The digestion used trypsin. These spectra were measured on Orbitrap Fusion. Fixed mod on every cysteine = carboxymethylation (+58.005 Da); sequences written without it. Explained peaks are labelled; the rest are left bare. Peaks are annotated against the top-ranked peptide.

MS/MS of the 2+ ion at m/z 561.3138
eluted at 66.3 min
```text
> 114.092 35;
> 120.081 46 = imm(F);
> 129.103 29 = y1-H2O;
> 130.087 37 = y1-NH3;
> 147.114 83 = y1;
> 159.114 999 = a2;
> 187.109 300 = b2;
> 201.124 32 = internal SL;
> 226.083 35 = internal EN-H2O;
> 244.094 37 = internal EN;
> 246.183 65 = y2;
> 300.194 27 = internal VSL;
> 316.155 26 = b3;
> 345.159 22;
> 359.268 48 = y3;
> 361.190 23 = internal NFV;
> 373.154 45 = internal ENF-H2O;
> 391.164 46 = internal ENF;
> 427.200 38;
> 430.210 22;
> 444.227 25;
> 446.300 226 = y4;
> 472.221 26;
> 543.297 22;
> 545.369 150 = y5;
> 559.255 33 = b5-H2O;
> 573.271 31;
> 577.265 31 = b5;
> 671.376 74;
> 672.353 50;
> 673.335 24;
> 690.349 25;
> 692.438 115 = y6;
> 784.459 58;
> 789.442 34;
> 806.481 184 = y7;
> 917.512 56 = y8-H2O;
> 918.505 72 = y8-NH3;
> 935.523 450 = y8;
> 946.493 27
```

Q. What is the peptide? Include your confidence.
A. SVENFVSLVK - 0.99

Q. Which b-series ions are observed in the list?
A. b2, b3 and b5.

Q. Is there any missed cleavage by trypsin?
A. Missed cleavages: none.

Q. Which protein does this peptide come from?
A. Dedicator of cytokinesis protein 2 (Dock2, Q8C3J5), residues 1169 to 1178.